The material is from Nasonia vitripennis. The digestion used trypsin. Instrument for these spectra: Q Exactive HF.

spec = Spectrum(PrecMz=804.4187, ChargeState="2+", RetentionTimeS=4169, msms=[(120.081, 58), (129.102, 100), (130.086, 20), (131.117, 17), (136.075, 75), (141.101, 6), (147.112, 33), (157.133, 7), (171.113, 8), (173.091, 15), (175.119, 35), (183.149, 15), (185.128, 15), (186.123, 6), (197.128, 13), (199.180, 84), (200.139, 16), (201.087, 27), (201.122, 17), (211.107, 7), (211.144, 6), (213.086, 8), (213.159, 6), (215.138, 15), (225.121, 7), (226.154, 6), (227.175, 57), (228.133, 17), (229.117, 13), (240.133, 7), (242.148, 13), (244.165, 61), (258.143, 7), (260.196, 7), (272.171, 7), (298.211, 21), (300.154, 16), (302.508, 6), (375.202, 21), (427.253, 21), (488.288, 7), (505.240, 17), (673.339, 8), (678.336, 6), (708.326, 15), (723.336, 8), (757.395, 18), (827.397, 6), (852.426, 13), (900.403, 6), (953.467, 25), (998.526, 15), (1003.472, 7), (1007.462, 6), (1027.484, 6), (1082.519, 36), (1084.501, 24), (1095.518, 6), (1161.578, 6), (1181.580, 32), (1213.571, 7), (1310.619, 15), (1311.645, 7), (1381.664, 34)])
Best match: LIAEVETSNYLMPK
P(correct): 99%
PTMs: none; Mass error: -3.0 ppm; Share of listed intensity explained: 63%; Backbone bonds with an ion: 10 of 13; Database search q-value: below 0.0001; From protein: Uncharacterized protein (A0A7M7R287); Protein positions: 130-143
Matched peaks: y1-H2O at 129.10 | y1-NH3 at 130.09 | Imm-Y at 136.08 | y1 at 147.11 | internal IA-CO at 157.13 | internal AE-CO at 173.09 | internal IA at 185.13 | a2 at 199.18 | internal AE at 201.09 | internal EV-CO at 201.12 | internal EV-H2O at 211.11 | y2-H2O at 226.15 | b2 at 227.18 | internal EV at 229.12 | y2 at 244.17 | b3 at 298.21 | internal AEV at 300.15 | y3 at 375.20 | b4 at 427.25 | y4 at 488.29 | y7 at 852.43 | y8 at 953.47 | y9 at 1082.52 | y10 at 1181.58 | y11 at 1310.62 | y12 at 1381.66